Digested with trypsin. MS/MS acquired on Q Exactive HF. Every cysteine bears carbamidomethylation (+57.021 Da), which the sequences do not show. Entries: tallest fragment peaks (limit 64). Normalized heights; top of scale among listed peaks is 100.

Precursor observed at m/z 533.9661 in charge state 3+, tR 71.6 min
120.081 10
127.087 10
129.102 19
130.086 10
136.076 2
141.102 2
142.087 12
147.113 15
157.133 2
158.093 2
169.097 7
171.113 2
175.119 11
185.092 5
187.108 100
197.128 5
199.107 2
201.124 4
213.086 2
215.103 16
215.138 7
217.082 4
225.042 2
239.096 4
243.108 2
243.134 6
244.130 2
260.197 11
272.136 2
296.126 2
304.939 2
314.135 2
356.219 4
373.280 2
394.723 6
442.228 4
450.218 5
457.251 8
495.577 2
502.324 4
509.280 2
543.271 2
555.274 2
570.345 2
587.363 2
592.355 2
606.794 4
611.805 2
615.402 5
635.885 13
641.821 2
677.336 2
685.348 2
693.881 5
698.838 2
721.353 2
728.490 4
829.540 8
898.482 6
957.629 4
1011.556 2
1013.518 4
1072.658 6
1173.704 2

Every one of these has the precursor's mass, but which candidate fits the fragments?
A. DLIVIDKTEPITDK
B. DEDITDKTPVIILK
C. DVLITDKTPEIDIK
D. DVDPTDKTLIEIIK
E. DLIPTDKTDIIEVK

D; DVDPTDKTLIEIIK.

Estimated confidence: confident
Assigned peaks:
147.113,y1
260.197,y2
373.280,y3
502.324,y4
615.402,y5
728.490,y6
829.540,y7
957.629,y8
1072.658,y9
1173.704,y10
587.363,y10(2+)
635.885,y11(2+)
215.103,b2
129.102,y1-H2O
130.086,y1-NH3
187.108,a2
171.113,PT-CO internal
185.092,DP-CO internal
197.128,TL-H2O internal
199.107,PT internal
213.086,DP internal
215.138,TL internal
217.082,TD internal
243.134,IE internal
244.130,DK internal
296.126,DPT-H2O internal
314.135,DPT internal
356.219,LIE internal
442.228,PTDK internal